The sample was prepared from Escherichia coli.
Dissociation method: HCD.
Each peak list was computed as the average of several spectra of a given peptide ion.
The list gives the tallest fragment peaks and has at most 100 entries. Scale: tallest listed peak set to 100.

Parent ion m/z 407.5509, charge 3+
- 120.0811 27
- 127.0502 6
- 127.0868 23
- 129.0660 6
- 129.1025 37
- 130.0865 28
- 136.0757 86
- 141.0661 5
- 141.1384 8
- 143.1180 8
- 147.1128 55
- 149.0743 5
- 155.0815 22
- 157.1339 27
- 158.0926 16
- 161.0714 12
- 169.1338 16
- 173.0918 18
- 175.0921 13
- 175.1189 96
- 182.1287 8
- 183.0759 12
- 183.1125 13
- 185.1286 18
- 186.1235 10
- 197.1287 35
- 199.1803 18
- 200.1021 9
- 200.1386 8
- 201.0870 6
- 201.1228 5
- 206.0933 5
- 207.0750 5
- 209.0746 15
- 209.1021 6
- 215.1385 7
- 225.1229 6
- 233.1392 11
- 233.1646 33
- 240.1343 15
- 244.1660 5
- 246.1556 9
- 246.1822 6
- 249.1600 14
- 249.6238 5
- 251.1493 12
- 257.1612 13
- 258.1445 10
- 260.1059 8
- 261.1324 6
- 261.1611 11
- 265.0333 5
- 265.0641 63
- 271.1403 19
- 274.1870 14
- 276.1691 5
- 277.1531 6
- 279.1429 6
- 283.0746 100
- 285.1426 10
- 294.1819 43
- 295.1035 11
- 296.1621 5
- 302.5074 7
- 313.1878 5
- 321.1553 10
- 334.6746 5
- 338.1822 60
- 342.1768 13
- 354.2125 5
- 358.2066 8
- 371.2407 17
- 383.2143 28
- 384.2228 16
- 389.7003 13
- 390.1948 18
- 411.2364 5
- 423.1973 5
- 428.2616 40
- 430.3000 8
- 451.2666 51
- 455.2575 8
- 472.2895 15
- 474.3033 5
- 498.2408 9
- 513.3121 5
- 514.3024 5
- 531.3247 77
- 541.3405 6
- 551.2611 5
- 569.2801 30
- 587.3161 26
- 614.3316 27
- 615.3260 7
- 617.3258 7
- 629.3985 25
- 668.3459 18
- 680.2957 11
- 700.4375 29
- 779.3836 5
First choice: GDLHAGEIGPVR
Probability: 90%
Chemical formula: C52H85N17O17
Bond coverage: 7 of 11
Taxon: Escherichia coli
Order not fixed by the main ion series: G1-H4, A5-G6
Fragment ions: 158.09 [y1-NH3+], 175.12 [y1+], 186.12 [y3++], 257.16 [y2-NH3+], 258.14 [a3+], 274.19 [y2+], 354.21 [y3-NH3+], 371.24 [y3+], 411.24 [y4-NH3+], 423.20 [b4+], 428.26 [y4+], 541.34 [y5+], 551.26 [b6+], 680.30 [b7+]